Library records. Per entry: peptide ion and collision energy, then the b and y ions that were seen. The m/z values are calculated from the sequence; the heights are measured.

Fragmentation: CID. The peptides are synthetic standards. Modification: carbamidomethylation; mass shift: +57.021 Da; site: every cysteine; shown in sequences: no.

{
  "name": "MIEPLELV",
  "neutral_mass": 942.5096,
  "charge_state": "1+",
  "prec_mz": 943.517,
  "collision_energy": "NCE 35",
  "mzs": [374.174, 471.227, 570.350, 584.311, 699.392, 713.354, 812.476, 826.438],
  "intensities": [2, 3, 86, 10, 13, 54, 3, 100],
  "label": ["b3", "b4", "y5", "b5", "y6", "b6", "y7", "b7"]
}

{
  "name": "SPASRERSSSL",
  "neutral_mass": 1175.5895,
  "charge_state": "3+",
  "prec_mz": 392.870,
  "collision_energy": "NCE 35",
  "mzs": [132.102, 185.092, 256.129, 314.656, 461.241, 479.739, 496.760, 523.255, 545.286],
  "intensities": [3, 9, 2, 3, 14, 6, 100, 59, 41],
  "label": ["y1", "b2", "b3", "b6^2+", "y8^2+", "b9^2+", "y9^2+", "b10^2+", "y10^2+"]
}

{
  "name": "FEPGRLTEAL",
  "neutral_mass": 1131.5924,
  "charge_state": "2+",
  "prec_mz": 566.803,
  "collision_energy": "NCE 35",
  "mzs": [203.139, 277.118, 428.748, 465.738, 493.269, 501.256, 700.378, 801.425, 856.489, 930.468, 1001.505],
  "intensities": [2, 15, 100, 3, 2, 25, 1, 2, 39, 2, 3],
  "label": ["y2", "b2", "y8^2+", "b8^2+", "y9^2+", "b9^2+", "b6", "b7", "y8", "b8", "b9"]
}

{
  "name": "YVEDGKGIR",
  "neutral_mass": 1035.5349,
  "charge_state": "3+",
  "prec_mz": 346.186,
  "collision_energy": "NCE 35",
  "mzs": [175.119, 263.139, 265.674, 288.203, 323.188, 387.709, 437.243, 507.209],
  "intensities": [3, 26, 100, 2, 7, 87, 39, 22],
  "label": ["y1", "b2", "y5^2+", "y2", "y6^2+", "y7^2+", "y8^2+", "b4"]
}

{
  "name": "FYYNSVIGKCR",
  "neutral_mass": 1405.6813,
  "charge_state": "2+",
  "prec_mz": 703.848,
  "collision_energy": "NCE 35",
  "mzs": [311.139, 317.179, 335.150, 366.713, 410.229, 463.245, 467.250, 474.202, 520.266, 536.777, 548.782, 588.245, 616.792, 630.314, 633.350, 675.277, 732.419, 774.346, 819.451, 887.430, 933.493, 944.451, 1072.546, 1096.557, 1232.577, 1259.620],
  "intensities": [22, 2, 22, 3, 6, 13, 16, 8, 96, 2, 100, 11, 10, 36, 90, 22, 31, 7, 44, 7, 51, 2, 3, 39, 7, 4],
  "label": ["b2", "y5^2+", "y2", "y6^2+", "y7^2+", "y3", "y8^2+", "b3", "y4", "b9^2+", "y9^2+", "b4", "b10^2+", "y10^2+", "y5", "b5", "y6", "b6", "y7", "b7", "y8", "b8", "b9", "y9", "b10", "y10"]
}

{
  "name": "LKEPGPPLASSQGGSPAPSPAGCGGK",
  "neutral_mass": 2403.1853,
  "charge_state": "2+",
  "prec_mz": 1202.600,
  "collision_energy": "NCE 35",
  "mzs": [421.186, 478.208, 549.245, 646.298, 703.867, 733.330, 830.383, 832.493, 836.439, 901.420, 903.530, 940.452, 968.963, 990.562, 998.472, 1017.489, 1072.526, 1077.594, 1082.010, 1085.504, 1129.547, 1142.526, 1146.058, 1205.652, 1262.674, 1319.695, 1327.606, 1406.727, 1414.638, 1501.670, 1503.780, 1572.707, 1574.817, 1758.902, 1782.844, 1879.897, 1926.992, 1936.918],
  "intensities": [1, 7, 2, 26, 1, 3, 44, 6, 1, 4, 4, 23, 2, 4, 36, 100, 3, 2, 7, 8, 3, 5, 3, 2, 3, 4, 2, 11, 7, 13, 4, 9, 19, 7, 3, 4, 3, 2],
  "label": ["y4", "y5", "y6", "y7", "b15^2+", "y8", "y9", "b8", "b18^2+", "y10", "b9", "y21^2+", "y22^2+", "b10", "y11", "y23^2+", "b23^2+", "b11", "y24^2+", "y12", "b25^2+", "y13", "y25^2+", "b12", "b13", "b14", "y15", "b15", "y16", "y17", "b16", "y18", "b17", "b19", "y20", "y21", "b21", "y22"]
}

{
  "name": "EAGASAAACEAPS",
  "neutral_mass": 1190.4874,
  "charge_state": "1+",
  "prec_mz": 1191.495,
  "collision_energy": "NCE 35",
  "mzs": [558.252, 563.213, 629.289, 634.250, 705.287, 776.324, 789.320, 863.356, 918.362, 989.399, 991.415, 1086.452],
  "intensities": [2, 1, 4, 1, 1, 2, 9, 2, 22, 100, 3, 12],
  "label": ["b7", "y5", "b8", "y6", "y7", "y8", "b9", "y9", "b10", "b11", "y11", "b12"]
}

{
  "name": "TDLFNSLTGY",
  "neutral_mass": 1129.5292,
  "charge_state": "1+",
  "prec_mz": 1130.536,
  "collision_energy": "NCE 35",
  "mzs": [330.166, 340.150, 477.234, 540.266, 591.277, 654.309, 678.309, 791.393, 801.378, 892.441, 914.462, 949.463],
  "intensities": [4, 3, 4, 5, 30, 16, 36, 100, 28, 88, 35, 70],
  "label": ["b3", "y3", "b4", "y5", "b5", "y6", "b6", "b7", "y7", "b8", "y8", "b9"]
}

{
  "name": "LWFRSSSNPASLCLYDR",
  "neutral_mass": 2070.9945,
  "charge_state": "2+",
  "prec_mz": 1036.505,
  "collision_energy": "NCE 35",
  "mzs": [300.171, 447.239, 453.209, 566.293, 603.340, 604.790, 617.304, 648.306, 673.846, 690.372, 726.324, 735.338, 777.404, 810.404, 813.389, 839.408, 864.436, 886.923, 891.935, 926.440, 949.449, 978.479, 979.963, 997.477, 1075.532, 1094.530, 1146.569, 1208.573, 1233.601, 1295.605, 1346.685, 1382.637, 1469.669, 1506.716, 1619.800, 1782.863, 1897.890],
  "intensities": [1, 1, 2, 6, 9, 2, 1, 1, 3, 3, 12, 2, 4, 1, 7, 11, 5, 8, 2, 15, 2, 33, 13, 7, 2, 53, 14, 14, 9, 11, 17, 14, 35, 6, 5, 3, 100],
  "label": ["b2", "b3", "y3", "y4", "b4", "y10^2+", "b11^2+", "y11^2+", "b12^2+", "b5", "y5", "y13^2+", "b6", "b14^2+", "y14^2+", "y6", "b7", "y15^2+", "b15^2+", "y7", "b16^2+", "b8", "y16^2+", "y8", "b9", "y9", "b10", "y10", "b11", "y11", "b12", "y12", "y13", "b13", "b14", "b15", "b16"]
}

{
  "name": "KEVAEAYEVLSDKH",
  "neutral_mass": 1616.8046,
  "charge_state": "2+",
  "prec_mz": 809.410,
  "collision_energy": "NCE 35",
  "mzs": [258.145, 284.172, 357.213, 399.199, 428.250, 486.231, 557.293, 599.315, 610.314, 628.330, 631.307, 667.827, 680.841, 698.383, 731.875, 745.362, 791.393, 827.426, 920.436, 990.489, 1019.504, 1061.526, 1132.589, 1190.569, 1219.620, 1261.606, 1334.647, 1360.674, 1462.742, 1489.717],
  "intensities": [4, 11, 8, 5, 10, 19, 19, 21, 3, 17, 4, 1, 22, 25, 5, 40, 96, 16, 29, 40, 42, 42, 54, 25, 18, 29, 67, 19, 100, 8],
  "label": ["b2", "y2", "b3", "y3", "b4", "y4", "b5", "y5", "b11^2+", "b6", "y11^2+", "b12^2+", "y12^2+", "y6", "b13^2+", "y13^2+", "b7", "y7", "b8", "y8", "b9", "y9", "b10", "y10", "b11", "y11", "b12", "y12", "b13", "y13"]
}

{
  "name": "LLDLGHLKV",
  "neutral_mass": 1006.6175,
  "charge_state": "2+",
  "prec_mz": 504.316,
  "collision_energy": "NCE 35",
  "mzs": [227.175, 246.181, 333.719, 342.202, 359.265, 381.729, 391.232, 445.777, 447.774, 455.286, 496.324, 553.346, 649.367, 666.430, 762.451, 781.457, 890.546, 894.541],
  "intensities": [32, 10, 2, 35, 9, 1, 18, 68, 22, 32, 7, 26, 13, 27, 19, 100, 7, 8],
  "label": ["b2", "y2", "y6^2+", "b3", "y3", "b7^2+", "y7^2+", "b8^2+", "y8^2+", "b4", "y4", "y5", "b6", "y6", "b7", "y7", "b8", "y8"]
}

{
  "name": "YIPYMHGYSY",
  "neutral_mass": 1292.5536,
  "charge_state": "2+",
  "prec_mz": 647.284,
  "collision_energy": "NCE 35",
  "mzs": [269.113, 277.155, 432.177, 489.198, 509.210, 556.747, 565.752, 626.257, 805.370, 862.392, 1017.413, 1025.455, 1112.487],
  "intensities": [2, 12, 3, 2, 100, 43, 3, 2, 2, 2, 62, 4, 4],
  "label": ["y2", "b2", "y3", "y4", "y8^2+", "b9^2+", "y9^2+", "y5", "b6", "b7", "y8", "b8", "b9"]
}

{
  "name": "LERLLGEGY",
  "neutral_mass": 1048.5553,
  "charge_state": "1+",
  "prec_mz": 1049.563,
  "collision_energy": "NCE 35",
  "mzs": [399.235, 512.319, 538.251, 625.403, 651.335, 682.425, 807.436, 811.467, 868.489, 936.479],
  "intensities": [12, 6, 3, 7, 3, 16, 79, 100, 26, 4],
  "label": ["b3", "b4", "y5", "b5", "y6", "b6", "y7", "b7", "b8", "y8"]
}